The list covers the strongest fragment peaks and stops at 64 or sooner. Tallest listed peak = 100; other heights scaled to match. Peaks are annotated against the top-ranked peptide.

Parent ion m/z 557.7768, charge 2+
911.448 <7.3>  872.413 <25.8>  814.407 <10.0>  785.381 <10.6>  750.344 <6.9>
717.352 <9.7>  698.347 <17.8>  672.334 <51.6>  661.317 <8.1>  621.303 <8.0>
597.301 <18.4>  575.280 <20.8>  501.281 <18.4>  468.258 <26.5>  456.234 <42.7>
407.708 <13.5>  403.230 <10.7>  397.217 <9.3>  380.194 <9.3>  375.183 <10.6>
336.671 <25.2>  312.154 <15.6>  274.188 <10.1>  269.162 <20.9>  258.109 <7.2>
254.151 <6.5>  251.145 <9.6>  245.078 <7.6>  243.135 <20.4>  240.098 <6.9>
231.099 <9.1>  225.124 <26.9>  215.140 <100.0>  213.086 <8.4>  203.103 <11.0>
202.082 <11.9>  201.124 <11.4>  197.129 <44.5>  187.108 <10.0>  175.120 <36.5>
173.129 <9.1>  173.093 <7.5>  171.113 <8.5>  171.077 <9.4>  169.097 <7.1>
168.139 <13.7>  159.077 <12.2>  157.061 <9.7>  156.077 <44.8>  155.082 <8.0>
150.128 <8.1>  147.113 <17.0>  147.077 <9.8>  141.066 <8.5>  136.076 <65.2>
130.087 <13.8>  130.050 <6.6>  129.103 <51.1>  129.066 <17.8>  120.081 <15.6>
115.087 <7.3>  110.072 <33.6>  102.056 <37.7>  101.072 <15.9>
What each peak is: 156.08 -> y1, 269.16 -> y2, 397.22 -> y3, 468.26 -> y4, 597.30 -> y5, 698.35 -> y6, 785.38 -> y7, 872.41 -> y8, 243.14 -> b2, 380.19 -> y3-NH3, 225.12 -> b2-H2O, 312.15 -> b3-H2O, 102.06 -> a1, 215.14 -> a2, 101.07 -> Q immonium, 110.07 -> H immonium
Top hit: ELSSTEAQLH
Estimated probability: 99%
PTMs: none
Elemental formula: C46H75N13O19
Error: +7.9 ppm
Matched intensity: 37%
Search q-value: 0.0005
Taxon: Homo sapiens
Observed mass: 1113.539 Da
Order not shown by the fragments: E1-L2

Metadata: Biological source: Homo sapiens. Experimental condition: strain: SK-MEL-103; material: cells; treatment: bait: FLAG-S-NRAS Q61R; extract: tandem affinity purification (anti-FLAG then S-protein). The digestion used trypsin. Tandem mass spectra were obtained on Q Exactive by means of HCD fragmentation.